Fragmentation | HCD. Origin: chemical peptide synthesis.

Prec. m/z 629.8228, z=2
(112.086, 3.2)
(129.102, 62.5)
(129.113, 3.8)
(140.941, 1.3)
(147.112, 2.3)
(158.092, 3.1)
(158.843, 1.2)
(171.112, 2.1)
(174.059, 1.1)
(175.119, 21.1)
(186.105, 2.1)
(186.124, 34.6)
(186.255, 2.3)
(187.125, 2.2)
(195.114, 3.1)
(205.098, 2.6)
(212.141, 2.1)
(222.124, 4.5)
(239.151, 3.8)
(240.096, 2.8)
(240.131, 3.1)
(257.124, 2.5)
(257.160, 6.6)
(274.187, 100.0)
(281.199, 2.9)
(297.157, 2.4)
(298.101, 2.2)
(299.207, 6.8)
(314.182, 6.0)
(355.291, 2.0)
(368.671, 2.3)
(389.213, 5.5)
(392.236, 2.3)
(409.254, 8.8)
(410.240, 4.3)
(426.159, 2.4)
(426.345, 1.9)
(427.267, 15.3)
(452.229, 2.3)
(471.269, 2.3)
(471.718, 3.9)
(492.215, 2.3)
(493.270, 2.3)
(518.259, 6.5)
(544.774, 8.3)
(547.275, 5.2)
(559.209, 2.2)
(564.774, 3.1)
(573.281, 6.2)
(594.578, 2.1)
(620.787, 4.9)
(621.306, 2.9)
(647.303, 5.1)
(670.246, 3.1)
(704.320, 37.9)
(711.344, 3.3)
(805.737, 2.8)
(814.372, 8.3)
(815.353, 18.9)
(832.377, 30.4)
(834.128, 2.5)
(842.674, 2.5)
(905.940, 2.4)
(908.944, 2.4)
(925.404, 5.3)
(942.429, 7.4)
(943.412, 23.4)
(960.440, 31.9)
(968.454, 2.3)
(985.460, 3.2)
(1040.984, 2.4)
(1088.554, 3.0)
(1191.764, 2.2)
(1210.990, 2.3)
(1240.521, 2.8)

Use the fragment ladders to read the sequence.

Taking the precursor at m/z 629.8228 with its charge of 2+, we get a neutral mass of 1257.631 Da.

y ladder as read from the C-terminus, with water plus a proton (19.018) as the base:
y1 175.119: +156.101 = R
y2 274.187: +99.068 = V
y3 389.213: +115.026 = D
y4 518.259: +129.046 = E
y5 647.303: +129.044 = E
y6 704.320: +57.017 = G
y7 832.377: +128.057 = Q
y8 960.440: +128.063 = Q
From the last y ion up to MH+: 298.20 = unidentified residues

Stepping through the b ions from the N-terminus, beginning from a proton (1.007):
b2 171.112: +170.105 = perhaps A + V, or G + L/I (order unknown)
b3 299.207: +128.095 = K
b4 427.267: +128.060 = Q
b ion 985.460: +558.193 = unidentified residues
Delta mass, final b ion to full peptide (MH+ minus water): 255.17 = perhaps R + V (order unknown)

From these steps alone: <170.105>KQQGEEDVR.

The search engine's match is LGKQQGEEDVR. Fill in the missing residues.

LG accounts for the 170.105 gap (calc. 170.106).
The whole peptide comes to 1257.631 Da, against 1257.631 measured.

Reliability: 0.99
Assigned peaks: 175.119 = y1, 274.187 = y2, 389.213 = y3, 518.259 = y4, 647.303 = y5, 704.320 = y6, 832.377 = y7, 960.440 = y8, 544.774 = y9^2, 573.281 = y10^2, 171.112 = b2, 299.207 = b3, 427.267 = b4, 985.460 = b9, 158.092 = y1-NH3, 257.160 = y2-NH3, 814.372 = y7-H2O, 815.353 = y7-NH3, 942.429 = y8-H2O, 943.412 = y8-NH3, 471.718 = y8-H2O^2, 564.774 = y10-NH3^2, 281.199 = b3-H2O, 409.254 = b4-H2O, 410.240 = b4-NH3, 621.306 = precursor-NH3^2, 186.124 = GK internal, 257.124 = QQ internal, 314.182 = GKQ internal, 112.086 = Imm-R-NH3, 129.113 = Imm-R